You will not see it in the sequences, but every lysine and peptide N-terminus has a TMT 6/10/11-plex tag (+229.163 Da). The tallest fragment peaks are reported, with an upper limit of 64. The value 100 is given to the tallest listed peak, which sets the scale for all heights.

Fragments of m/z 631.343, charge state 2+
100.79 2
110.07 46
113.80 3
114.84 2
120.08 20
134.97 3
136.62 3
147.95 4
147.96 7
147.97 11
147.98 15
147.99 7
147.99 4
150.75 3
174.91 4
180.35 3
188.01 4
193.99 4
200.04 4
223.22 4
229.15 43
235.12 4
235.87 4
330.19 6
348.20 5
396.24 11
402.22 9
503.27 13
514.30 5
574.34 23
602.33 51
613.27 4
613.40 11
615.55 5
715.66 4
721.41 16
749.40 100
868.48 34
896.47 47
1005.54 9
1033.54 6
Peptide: GDTVFFHPL 0.99
Chemical formula: C58[13C]4H89N12[15N]O15
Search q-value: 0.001
Measured neutral mass: 1260.671 Da
Stretches of unproven order: G1-D2, P8-L9
Peak labels: Imm-H 110.07; Imm-F 120.08; y2 229.15; internal HP 235.12; y3-H2O 348.20; b2 402.22; b3 503.27; a4 574.34; b4 602.33; a5 721.41; b5 749.40; a6 868.48; b6 896.47; a7 1005.54; b7 1033.54

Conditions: Sample from Canis lupus familiaris. Sample conditions: strain: MDCK-II. The sample was digested using trypsin. The mass spectrometer used for acquisition was Orbitrap Fusion Lumos.